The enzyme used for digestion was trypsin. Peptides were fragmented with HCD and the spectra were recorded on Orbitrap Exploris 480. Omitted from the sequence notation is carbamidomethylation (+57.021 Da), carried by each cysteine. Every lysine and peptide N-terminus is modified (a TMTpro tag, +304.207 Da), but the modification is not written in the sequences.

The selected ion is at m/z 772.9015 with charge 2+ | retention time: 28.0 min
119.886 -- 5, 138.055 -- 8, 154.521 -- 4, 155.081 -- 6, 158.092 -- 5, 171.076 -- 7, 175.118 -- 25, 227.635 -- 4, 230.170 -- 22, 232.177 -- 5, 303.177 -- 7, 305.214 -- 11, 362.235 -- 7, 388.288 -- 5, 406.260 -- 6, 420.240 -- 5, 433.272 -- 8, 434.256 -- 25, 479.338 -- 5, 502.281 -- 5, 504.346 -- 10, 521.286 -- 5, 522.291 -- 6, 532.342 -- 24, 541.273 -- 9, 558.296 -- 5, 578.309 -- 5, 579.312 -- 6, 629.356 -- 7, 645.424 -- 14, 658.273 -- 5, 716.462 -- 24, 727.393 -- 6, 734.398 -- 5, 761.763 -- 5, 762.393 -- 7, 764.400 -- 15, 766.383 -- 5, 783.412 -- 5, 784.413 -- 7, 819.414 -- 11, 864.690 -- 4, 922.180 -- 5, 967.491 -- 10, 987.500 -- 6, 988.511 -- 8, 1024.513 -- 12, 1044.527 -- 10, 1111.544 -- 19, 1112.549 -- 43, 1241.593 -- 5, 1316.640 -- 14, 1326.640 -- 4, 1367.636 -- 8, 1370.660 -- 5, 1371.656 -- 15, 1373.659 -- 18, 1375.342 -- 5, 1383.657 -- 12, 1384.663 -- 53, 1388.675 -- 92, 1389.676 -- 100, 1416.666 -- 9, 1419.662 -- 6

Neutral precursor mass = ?
Multiplying (m/z − 1.00728) by 2 gives a neutral mass of 1543.788 Da.

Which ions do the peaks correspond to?
| m/z | ion |
|---|---|
| 175.12 | y1 |
| 303.18 | y3 |
| 558.30 | y6 |
| 783.41 | y9 |
| 967.49 | y11 |
| 1024.51 | y12 |
| 1111.54 | y13 |
| 434.26 | b1 |
| 521.29 | b2 |
| 578.31 | b3 |
| 762.39 | b5 |
| 819.41 | b6 |
| 987.50 | b8 |
| 1044.53 | b9 |
| 158.09 | y1-NH3 |
| 541.27 | y6-NH3 |
| 766.38 | y9-NH3 |
| 406.26 | a1 |
| 734.40 | a5 |
| 305.21 | intact tag |

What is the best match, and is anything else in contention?
ESGPSGPAGPTGAR, probability 99%

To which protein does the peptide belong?
Collagen alpha-1(I) chain (COL1A1, P02452), residues 783 to 796.

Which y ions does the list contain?
y1, y3, y6, y9, y11, y12 and y13.

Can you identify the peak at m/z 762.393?
At m/z 762.393: b5, corresponding to the first 5 residues (ESGPS), charge 1+.

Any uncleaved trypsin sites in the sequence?
The peptide contains none.